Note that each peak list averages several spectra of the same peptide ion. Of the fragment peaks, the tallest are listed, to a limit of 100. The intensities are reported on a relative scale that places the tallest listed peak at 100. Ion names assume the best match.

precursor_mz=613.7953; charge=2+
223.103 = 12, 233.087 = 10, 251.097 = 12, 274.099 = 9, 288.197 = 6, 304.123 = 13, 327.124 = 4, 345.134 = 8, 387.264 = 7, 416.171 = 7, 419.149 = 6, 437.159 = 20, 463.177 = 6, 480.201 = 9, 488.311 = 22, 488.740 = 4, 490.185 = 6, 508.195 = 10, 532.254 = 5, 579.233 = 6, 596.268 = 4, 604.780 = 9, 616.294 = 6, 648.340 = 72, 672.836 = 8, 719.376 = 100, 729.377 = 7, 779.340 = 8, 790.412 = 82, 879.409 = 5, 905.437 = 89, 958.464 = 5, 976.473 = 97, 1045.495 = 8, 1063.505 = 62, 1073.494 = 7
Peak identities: 288.197 y2, 387.264 y3, 488.311 y4, 648.340 y5, 719.376 y6, 790.412 y7, 905.437 y8, 976.473 y9, 488.740 y9 2+, 1063.505 y10, 532.254 y10 2+, 251.097 b2, 437.159 b4, 508.195 b5, 579.233 b6, 958.464 y9-H2O, 1045.495 y10-H2O, 233.087 b2-H2O, 304.123 b3-H2O, 419.149 b4-H2O, 490.185 b5-H2O, 223.103 a2, 480.201 a5, 604.780 precursor-H2O 2+, 274.099 SAD internal, 345.134 SADA internal
Sequence: YSADAAC(+57.02)TVLR, probability 99%
Elemental formula: C51H83N15O18S
Share of listed intensity explained: 92%

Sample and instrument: The biological material was derived from Zea mays. MS/MS fragmentation: CID.